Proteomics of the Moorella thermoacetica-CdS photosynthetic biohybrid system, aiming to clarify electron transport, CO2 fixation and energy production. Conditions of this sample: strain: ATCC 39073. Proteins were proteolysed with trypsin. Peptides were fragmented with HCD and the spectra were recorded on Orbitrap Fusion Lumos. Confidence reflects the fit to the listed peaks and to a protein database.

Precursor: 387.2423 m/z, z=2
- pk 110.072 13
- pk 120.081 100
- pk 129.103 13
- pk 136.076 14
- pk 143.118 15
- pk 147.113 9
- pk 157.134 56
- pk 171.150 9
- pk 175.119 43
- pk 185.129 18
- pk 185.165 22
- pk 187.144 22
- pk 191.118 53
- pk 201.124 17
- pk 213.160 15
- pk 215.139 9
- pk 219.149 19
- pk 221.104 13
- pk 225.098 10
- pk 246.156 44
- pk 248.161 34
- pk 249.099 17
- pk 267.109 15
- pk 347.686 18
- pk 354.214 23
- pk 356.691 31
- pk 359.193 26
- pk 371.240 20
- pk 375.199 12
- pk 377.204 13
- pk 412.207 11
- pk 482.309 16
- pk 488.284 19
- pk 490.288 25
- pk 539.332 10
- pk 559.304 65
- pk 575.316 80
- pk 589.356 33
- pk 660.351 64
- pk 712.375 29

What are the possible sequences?
ALVIETK [0.99]

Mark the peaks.
a(2) 157.134 | y(2) 248.161 | y(5) 589.356 | y(3)-H2O 359.193 | y(4) 490.288 | b(2) 185.129 | y(1)-H2O 129.103 | y(3) 377.204 | y(1) 147.113
Probable second peptide in the scan: AFVEHSLEAR [z=3] - y(1) 175.119 | y(2) 246.156 | y(3) 375.199 | y(4) 488.284 | y(5) 575.316 | y(6) 712.375